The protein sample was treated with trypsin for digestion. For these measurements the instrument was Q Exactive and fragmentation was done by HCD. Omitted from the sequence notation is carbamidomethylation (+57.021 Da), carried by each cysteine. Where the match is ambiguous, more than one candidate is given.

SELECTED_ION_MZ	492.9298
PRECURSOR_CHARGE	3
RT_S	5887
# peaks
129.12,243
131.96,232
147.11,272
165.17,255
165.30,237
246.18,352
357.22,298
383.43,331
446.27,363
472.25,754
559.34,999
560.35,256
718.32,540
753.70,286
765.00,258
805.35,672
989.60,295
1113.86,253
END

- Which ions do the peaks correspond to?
  147.11 = y1; 246.18 = y2; 446.27 = y4; 559.34 = y5; 357.22 = b3; 472.25 = b4; 718.32 = b6; 805.35 = b7

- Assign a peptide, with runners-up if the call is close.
  RSLDMDSIIAEVK
Estimated confidence: firm
Also possible: none in contention